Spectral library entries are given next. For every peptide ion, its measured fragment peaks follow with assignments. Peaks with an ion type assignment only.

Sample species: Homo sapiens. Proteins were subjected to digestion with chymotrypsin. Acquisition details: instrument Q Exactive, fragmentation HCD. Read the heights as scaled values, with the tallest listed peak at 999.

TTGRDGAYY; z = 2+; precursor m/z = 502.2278
136.076 999 Y immonium
159.076 31 internal TG
175.107 129 a2
182.081 553 y1
203.102 62 b2
345.144 126 y2
416.221 25 b4
493.224 26 p-H2O(2+)
531.249 26 b5
588.268 38 b6
631.315 186 a7
641.298 34 b7-H2O
659.310 543 b7
794.379 325 a8
801.351 316 y7
804.361 27 b8-H2O
822.374 420 b8
902.398 80 y8
Chance of being right: 99%

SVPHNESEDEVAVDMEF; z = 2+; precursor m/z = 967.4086
120.081 115 F immonium
143.118 91 internal VA-CO
159.113 239 a2
166.086 169 y1
171.113 195 internal VA
187.108 155 b2
215.103 105 internal VD
219.080 522 internal DM-CO
233.094 141 internal ME-CO
235.118 74 internal PH
245.077 79 internal ED
247.074 531 internal DM
261.090 582 internal ME
277.118 999 y2-H2O
286.140 473 internal AVD
295.129 316 y2
346.143 126 internal VDM
376.117 632 internal DME
385.209 86 internal VAVD
415.180 72 internal DEVA
417.181 93 internal AVDM
426.169 127 y3
475.185 140 internal VDME
478.204 110 internal PHNE
541.196 87 y4
553.723 214 b10-H2O(2+)
562.727 460 b10(2+)
603.255 186 b11-H2O(2+)
612.261 321 b11(2+)
638.776 285 b12-H2O(2+)
647.781 326 b12(2+)
664.304 168 b6
754.830 107 b14(2+)
880.376 135 b8
995.404 214 b9
1106.443 138 b10-H2O
1124.447 836 b10
1223.515 781 b11
1276.545 137 b12-H2O
1294.554 803 b12
1375.603 79 b13-H2O
1393.626 459 b13
1508.645 272 b14
Chance of being right: 99%

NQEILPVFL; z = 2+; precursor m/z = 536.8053
120.081 999 F immonium
132.102 116 y1
169.133 66 internal PV-CO
197.128 75 internal PV
211.144 12 internal LP
226.082 35 b2-NH3
243.109 164 b2
243.133 11 internal EI
258.109 14 internal QE
279.170 380 y2
310.212 19 internal LPV
344.196 33 internal PVF
355.124 31 b3-NH3
371.192 28 internal QEI
372.151 265 b3
468.208 66 b4-NH3
475.291 44 y4
485.235 272 b4
570.326 21 a5
580.306 20 b5-H2O
581.292 43 b5-NH3
598.319 205 b5
678.342 13 b6-NH3
695.372 53 b6
766.446 19 a7
777.415 26 b7-NH3
794.439 61 b7
941.503 12 b8
Chance of being right: 99%

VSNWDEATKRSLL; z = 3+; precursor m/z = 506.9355
132.102 51 y1
159.092 246 W immonium
159.113 289 a2
187.108 185 b2
201.123 34 internal SL
202.082 142 internal SN
244.140 92 internal RS
273.134 141 internal NW-CO
301.128 60 internal NW
302.111 32 internal WD
394.755 39 y7(2+)
450.269 49 y8-H2O(2+)
459.275 89 y8(2+)
488.319 89 y4
503.191 39 internal SNWD
516.788 170 y9(2+)
601.315 61 y10-NH3(2+)
609.827 366 y10(2+)
616.413 79 y5
658.334 97 y11-NH3(2+)
666.848 388 y11(2+)
701.358 97 y12-H2O(2+)
701.854 211 y12-NH3(2+)
710.364 999 y12(2+)
717.461 145 y6
788.499 190 y7
917.542 207 y8
1014.553 42 y9-H2O
1032.566 320 y9
1218.651 56 y10
Chance of being right: 99%